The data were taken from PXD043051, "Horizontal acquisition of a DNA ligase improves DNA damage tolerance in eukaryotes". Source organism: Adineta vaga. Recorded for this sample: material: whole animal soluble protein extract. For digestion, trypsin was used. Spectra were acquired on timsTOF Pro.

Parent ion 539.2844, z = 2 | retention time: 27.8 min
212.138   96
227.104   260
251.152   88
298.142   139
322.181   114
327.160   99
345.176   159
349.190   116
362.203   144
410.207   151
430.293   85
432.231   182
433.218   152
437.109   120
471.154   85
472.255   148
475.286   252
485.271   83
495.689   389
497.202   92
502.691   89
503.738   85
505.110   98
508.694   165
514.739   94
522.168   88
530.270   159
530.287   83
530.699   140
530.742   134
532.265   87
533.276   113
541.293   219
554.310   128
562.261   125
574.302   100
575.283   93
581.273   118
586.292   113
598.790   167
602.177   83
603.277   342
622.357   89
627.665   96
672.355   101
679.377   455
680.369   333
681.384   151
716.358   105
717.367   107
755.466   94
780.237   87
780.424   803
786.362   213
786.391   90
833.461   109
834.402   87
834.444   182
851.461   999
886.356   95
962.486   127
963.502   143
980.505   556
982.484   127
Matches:
1. PEATGFINTK (confidence 99%)
Modifications: none; Matched intensity: 41%; Backbone bonds with an ion: 7 of 9; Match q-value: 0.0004; Neutral mass: 1076.554 Da; Residues whose order the peaks leave open: N8-K10
Assigned peaks:
212.138   96 "unassigned"
227.104   260 "b(2)"
251.152   88 "unassigned"
298.142   139 "b(3)"
322.181   114 "unassigned"
327.160   99 "unassigned"
345.176   159 "y(3)-NH3"
349.190   116 "unassigned"
362.203   144 "y(3)"
410.207   151 "unassigned"
430.293   85 "unassigned"
432.231   182 "unassigned"
433.218   152 "unassigned"
437.109   120 "unassigned"
471.154   85 "unassigned"
472.255   148 "unassigned"
475.286   252 "y(4)"
485.271   83 "unassigned"
495.689   389 "unassigned"
497.202   92 "unassigned"
502.691   89 "unassigned"
503.738   85 "unassigned"
505.110   98 "unassigned"
508.694   165 "unassigned"
514.739   94 "unassigned"
522.168   88 "unassigned"
530.270   159 "unassigned"
530.287   83 "unassigned"
530.699   140 "unassigned"
530.742   134 "unassigned"
532.265   87 "unassigned"
533.276   113 "unassigned"
541.293   219 "unassigned"
554.310   128 "unassigned"
562.261   125 "unassigned"
574.302   100 "unassigned"
575.283   93 "a(6)"
581.273   118 "unassigned"
586.292   113 "unassigned"
598.790   167 "unassigned"
602.177   83 "unassigned"
603.277   342 "b(6)"
622.357   89 "y(5)"
627.665   96 "unassigned"
672.355   101 "unassigned"
679.377   455 "y(6)"
680.369   333 "unassigned"
681.384   151 "unassigned"
716.358   105 "b(7)"
717.367   107 "unassigned"
755.466   94 "unassigned"
780.237   87 "unassigned"
780.424   803 "y(7)"
786.362   213 "unassigned"
786.391   90 "unassigned"
833.461   109 "unassigned"
834.402   87 "unassigned"
834.444   182 "unassigned"
851.461   999 "y(8)"
886.356   95 "unassigned"
962.486   127 "y(9)-H2O"
963.502   143 "unassigned"
980.505   556 "y(9)"
982.484   127 "unassigned"